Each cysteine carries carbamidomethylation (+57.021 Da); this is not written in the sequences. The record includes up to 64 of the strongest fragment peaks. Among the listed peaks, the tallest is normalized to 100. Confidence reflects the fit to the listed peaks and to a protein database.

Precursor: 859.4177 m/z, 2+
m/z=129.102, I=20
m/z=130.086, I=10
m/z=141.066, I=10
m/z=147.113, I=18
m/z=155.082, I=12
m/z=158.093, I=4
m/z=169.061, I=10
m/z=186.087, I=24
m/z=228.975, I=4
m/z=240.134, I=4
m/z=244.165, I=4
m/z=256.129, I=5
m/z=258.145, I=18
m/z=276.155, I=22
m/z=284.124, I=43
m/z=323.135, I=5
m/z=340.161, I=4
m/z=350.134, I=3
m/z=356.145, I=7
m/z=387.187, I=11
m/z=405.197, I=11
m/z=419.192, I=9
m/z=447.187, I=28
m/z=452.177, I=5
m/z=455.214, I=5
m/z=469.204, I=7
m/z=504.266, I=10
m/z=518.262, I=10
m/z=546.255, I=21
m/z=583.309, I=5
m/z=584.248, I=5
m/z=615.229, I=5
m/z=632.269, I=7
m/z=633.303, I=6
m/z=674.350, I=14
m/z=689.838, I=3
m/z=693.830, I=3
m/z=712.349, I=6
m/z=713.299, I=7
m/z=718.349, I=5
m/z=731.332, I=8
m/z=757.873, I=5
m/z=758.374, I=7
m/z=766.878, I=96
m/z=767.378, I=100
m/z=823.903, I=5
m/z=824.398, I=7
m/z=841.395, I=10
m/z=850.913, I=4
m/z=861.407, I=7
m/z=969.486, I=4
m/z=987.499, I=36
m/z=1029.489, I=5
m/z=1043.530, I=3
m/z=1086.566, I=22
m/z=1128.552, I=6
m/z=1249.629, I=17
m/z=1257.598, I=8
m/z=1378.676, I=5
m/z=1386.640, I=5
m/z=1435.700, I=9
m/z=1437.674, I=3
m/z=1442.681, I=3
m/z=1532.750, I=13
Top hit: ANPGEYVKPEEVEEK, 99%
Modifications: none
Elemental formula: C75H116N18O28
Mass error: +0.1 ppm
Explained intensity: 86%
Measured neutral mass: 1716.821 Da
Order not shown by the fragments: K8-E10
Fragment assignments:
147.11	y(1)
276.16	y(2)
405.20	y(3)
504.27	y(4)
633.30	y(5)
987.50	y(8)
1086.57	y(9)
1249.63	y(10)
1378.68	y(11)
689.84	y(11)++
1435.70	y(12)
718.35	y(12)++
1532.75	y(13)
766.88	y(13)++
823.90	y(14)++
186.09	b(2)
340.16	b(4)
469.20	b(5)
632.27	b(6)
731.33	b(7)
1442.68	b(13)
129.10	y(1)-H2O
130.09	y(1)-NH3
258.15	y(2)-H2O
387.19	y(3)-H2O
841.40	y(7)-H2O
969.49	y(8)-H2O
757.87	y(13)-H2O++
169.06	b(2)-NH3
323.14	b(4)-NH3
452.18	b(5)-NH3
158.09	a(2)
850.91	p-NH3++
155.08	internal PG
284.12	internal PGE
350.13	internal GEY
356.15	internal PEE
447.19	internal PGEY
455.21	internal PEEV
546.26	internal PGEYV
674.35	internal PGEYVK
713.30	internal PEEVEE
758.37	y(13)-H2O++ isotope
767.38	y(13)++ isotope
824.40	y(14)++ isotope

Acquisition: Sample details: organism: Metallosphaera javensis and Candidatus Micrarchaeota ARM-1; material: whole cells; treatment: co-culture with symbiont ARM-1. Enzyme: trypsin. Recorded with HCD fragmentation (instrument: Orbitrap Exploris 480).